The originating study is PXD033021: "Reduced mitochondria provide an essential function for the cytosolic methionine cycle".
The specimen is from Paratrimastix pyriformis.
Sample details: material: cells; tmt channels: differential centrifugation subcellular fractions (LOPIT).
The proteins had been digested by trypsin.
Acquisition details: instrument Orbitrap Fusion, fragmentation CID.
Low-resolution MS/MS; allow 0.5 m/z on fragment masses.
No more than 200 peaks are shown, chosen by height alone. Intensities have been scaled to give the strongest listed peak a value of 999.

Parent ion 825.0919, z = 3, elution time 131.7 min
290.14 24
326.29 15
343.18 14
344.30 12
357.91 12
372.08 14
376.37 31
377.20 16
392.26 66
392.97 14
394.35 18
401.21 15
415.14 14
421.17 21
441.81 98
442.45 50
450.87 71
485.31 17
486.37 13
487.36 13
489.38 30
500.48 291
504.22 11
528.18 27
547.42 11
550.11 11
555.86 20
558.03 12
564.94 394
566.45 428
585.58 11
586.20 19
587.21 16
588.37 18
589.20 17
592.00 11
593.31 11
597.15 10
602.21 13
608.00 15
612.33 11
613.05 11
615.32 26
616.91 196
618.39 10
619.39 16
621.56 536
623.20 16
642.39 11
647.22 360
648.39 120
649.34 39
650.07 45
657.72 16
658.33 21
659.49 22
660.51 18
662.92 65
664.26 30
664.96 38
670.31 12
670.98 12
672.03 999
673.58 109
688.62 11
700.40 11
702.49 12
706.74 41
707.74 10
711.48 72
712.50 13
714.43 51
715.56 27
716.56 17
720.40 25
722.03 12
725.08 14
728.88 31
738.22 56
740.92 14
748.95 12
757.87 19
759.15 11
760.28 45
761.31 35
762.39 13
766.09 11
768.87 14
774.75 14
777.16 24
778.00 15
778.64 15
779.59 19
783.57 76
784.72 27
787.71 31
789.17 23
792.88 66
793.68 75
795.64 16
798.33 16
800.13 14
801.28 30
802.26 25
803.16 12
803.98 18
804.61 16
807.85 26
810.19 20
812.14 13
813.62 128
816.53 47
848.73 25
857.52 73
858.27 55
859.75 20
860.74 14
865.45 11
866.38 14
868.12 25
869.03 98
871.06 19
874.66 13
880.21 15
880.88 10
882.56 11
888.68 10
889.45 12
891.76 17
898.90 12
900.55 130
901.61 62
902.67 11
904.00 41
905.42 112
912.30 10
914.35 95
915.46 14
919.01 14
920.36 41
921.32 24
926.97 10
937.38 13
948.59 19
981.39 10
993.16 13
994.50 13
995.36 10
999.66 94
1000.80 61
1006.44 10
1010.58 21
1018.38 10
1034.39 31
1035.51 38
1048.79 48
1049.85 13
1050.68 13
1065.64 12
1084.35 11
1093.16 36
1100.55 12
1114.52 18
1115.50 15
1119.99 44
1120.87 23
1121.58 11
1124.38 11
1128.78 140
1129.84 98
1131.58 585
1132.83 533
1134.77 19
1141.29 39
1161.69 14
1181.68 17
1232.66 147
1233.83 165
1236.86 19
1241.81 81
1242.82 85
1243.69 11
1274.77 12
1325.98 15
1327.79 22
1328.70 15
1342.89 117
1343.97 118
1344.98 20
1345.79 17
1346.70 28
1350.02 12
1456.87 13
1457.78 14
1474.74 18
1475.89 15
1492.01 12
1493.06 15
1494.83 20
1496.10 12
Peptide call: (+229.16)-LGSQVSVVELTPNC(+57.02)LPEMDR
Match confidence: 99%
Cleavages seen: 13 of 19
Peak labels: 290.14 -> y2 | 421.17 -> y3 | 500.48 -> b8^2 | 564.94 -> b9^2 | 566.45 -> y9^2 | 615.32 -> b4 | 616.91 -> y10^2 | 621.56 -> b10^2 | 647.22 -> y5 | 648.39 -> y5 13C | 672.03 -> b11^2 | 673.58 -> y11^2 | 714.43 -> b5 | 715.56 -> b5 13C | 783.57 -> b6-H2O | 784.72 -> b6-H2O 13C | 787.71 -> y13^2 | 857.52 -> b14^2 | 900.55 -> b7 | 901.61 -> b7 13C | 914.35 -> b15^2 | 920.36 -> y7 | 921.32 -> y7 13C | 999.66 -> b8 | 1000.80 -> b8 13C | 1034.39 -> y8 | 1128.78 -> b9 | 1129.84 -> b9 13C | 1131.58 -> y9 | 1232.66 -> y10 | 1241.81 -> b10 | 1342.89 -> b11 | 1343.97 -> b11 13C